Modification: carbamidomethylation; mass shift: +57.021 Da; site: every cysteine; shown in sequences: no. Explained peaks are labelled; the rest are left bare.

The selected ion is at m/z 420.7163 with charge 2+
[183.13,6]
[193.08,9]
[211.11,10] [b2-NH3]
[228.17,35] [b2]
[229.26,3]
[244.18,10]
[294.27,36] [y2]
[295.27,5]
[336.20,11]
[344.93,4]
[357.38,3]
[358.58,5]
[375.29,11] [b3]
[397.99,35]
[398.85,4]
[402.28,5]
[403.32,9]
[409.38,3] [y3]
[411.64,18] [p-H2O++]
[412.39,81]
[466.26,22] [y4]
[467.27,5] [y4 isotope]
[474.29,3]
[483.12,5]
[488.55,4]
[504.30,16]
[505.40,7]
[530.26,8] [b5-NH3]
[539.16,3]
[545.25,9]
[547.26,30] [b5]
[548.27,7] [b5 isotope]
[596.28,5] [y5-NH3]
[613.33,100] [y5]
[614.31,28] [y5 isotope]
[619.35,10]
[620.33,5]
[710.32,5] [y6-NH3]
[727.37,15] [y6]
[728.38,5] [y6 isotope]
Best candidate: LNFGDFK
Posterior probability: 99%
PTMs: none | Formula: C40H57N9O11 | Monoisotopic mass: 839.4178 Da | Mass error: +0.3 ppm | Matched intensity: 57% | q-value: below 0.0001 | Order not fixed by the main ion series: F6-K7

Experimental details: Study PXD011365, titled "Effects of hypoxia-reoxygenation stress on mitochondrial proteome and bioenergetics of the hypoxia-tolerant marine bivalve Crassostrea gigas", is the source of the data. Organism(s): Magallana gigas. Experimental condition: material: gill mitochondria; extract: phosphoprotein-enriched mitochondrial proteins. The peptides come from proteins digested with trypsin. Fragment masses are of low resolution, good to about 0.5 m/z.